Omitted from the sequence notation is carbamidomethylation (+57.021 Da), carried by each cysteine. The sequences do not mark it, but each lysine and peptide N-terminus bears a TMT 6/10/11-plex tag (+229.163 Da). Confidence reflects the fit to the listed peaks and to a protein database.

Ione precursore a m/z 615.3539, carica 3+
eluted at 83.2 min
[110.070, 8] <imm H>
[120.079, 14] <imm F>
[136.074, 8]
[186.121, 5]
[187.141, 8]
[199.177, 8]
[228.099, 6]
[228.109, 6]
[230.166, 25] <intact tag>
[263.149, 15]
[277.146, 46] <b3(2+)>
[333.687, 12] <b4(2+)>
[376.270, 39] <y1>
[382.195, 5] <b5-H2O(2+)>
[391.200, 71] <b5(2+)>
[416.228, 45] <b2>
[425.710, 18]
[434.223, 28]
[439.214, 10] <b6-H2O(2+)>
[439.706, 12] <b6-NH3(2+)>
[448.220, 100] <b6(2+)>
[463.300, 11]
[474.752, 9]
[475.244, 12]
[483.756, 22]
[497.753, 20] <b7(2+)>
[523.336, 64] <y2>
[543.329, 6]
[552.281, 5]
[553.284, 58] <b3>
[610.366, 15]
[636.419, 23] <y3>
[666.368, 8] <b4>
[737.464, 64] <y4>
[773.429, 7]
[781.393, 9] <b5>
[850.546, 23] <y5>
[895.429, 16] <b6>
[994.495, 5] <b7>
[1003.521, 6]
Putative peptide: AN[+0.9840]HLDNVITIFK
Reliability: 0.95
Mods: deamidation on N2 | Chemical formula: C79[13C]8H140N18[15N]2O23 | Mass error: -11.4 ppm | Bond coverage: 10 of 11 | From protein: Protein arginine N-methyltransferase 8 (Prmt8, Q6PAK3) | Residues: 155-166 | Protein's organism: Mus musculus | Neutral mass: 1843.040 Da

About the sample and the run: The material is from Mus musculus. Protein digestion was performed with trypsin. Acquisition: HCD on Orbitrap Exploris 240.